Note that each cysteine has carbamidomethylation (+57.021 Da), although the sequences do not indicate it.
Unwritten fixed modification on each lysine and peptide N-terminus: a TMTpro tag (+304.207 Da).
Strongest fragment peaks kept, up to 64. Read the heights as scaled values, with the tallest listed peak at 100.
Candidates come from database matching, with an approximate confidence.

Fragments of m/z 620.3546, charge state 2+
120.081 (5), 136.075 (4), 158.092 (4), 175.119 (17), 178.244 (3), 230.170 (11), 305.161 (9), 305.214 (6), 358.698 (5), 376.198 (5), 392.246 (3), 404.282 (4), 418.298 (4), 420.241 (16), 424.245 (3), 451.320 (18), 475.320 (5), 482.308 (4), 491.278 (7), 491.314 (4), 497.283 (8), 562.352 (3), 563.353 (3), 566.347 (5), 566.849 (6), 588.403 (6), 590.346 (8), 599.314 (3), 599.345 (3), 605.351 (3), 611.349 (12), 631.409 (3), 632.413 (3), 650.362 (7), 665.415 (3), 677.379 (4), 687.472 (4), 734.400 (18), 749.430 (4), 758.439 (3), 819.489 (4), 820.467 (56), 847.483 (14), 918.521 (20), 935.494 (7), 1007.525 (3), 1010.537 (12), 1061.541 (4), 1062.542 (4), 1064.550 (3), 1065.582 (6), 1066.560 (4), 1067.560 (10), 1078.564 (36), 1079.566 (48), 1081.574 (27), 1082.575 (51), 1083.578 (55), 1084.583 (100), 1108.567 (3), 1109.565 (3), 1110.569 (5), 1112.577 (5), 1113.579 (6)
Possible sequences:
- DAVSGLAFR (99%)
PTMs: only the fixed ones; Chemical formula: C49[13C]7H91N13[15N]2O16; Calculated monoisotopic mass: 1238.6944 Da; Mass error: +0.2 ppm; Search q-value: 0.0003; Source protein: U3 small nucleolar RNA-interacting protein 2 (RRP9, O43818); Residues: 242-250; Protein's organism: Homo sapiens; Observed mass: 1238.695 Da; Order not fixed by the main ion series: none
Peak annotations:
120.08: immonium F
158.09: y1-NH3+
175.12: y1+
305.16: y2-NH3+
305.21: whole tag
376.20: y3-NH3+
392.25: a1+
420.24: b1+
491.28: b2+
562.35: a3+
590.35: b3+
611.35: parent-H2O++
650.36: y6+
677.38: b4+
734.40: b5+
749.43: y7+
819.49: a6+
820.47: y8+
847.48: b6+
918.52: b7+
1065.58: b8+

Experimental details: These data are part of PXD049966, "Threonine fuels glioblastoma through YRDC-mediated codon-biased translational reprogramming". Sample from Homo sapiens. Cell pellets lysed in NP-40 buffer with protease and phosphatase inhibitors; 50 µg protein trypsin-digested, TMTpro labelled, fractionated, and analysed on an Orbitrap Fusion Lumos with MS2 acquisition. The sample: strain: GSC456; material: glioblastoma stem cells; health: glioblastoma; fraction: 04. The peptides result from digestion with trypsin. Fragmentation was carried out by HCD, with Orbitrap Fusion Lumos as the instrument.